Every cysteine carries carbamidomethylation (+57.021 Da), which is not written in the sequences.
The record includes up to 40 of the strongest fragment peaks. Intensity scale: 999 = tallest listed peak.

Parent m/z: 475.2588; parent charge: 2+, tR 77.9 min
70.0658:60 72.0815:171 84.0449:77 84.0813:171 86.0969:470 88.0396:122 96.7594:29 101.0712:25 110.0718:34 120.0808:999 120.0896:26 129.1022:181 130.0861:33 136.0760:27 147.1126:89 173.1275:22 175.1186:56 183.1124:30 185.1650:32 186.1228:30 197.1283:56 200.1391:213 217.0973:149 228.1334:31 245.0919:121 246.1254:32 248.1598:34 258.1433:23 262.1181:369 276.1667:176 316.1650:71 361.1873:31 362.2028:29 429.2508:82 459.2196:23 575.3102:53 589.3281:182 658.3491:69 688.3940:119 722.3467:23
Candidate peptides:
1. FNVINNTK	99%
Formula: C42H68N12O13; Share of listed intensity explained: 71%; Backbone bonds with an ion: 5 of 7; Measured neutral mass: 948.503 Da; Order taken from the database: F1-N2, I4-N5
Fragment assignments:
70.0658 60 n/a
72.0815 171 V immonium
84.0449 77 n/a
84.0813 171 K-NH3 immonium
86.0969 470 L/I immonium
88.0396 122 n/a
96.7594 29 n/a
101.0712 25 n/a
110.0718 34 n/a
120.0808 999 F immonium
120.0896 26 n/a
129.1022 181 y1-H2O
130.0861 33 y1-NH3
136.0760 27 n/a
147.1126 89 y1
173.1275 22 n/a
175.1186 56 n/a
183.1124 30 n/a
185.1650 32 n/a
186.1228 30 n/a
197.1283 56 n/a
200.1391 213 int(IN-CO)
217.0973 149 n/a
228.1334 31 int(IN)
245.0919 121 b2-NH3
246.1254 32 n/a
248.1598 34 y2
258.1433 23 n/a
262.1181 369 b2
276.1667 176 n/a
316.1650 71 n/a
361.1873 31 b3
362.2028 29 y3
429.2508 82 n/a
459.2196 23 y4-NH3
575.3102 53 n/a
589.3281 182 y5
658.3491 69 n/a
688.3940 119 y6
722.3467 23 n/a

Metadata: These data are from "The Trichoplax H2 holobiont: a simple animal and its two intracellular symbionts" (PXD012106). The specimen is from Trichoplax sp. H2. Recorded for this sample: material: whole animals. Digest: trypsin. Measured on Q Exactive (HCD).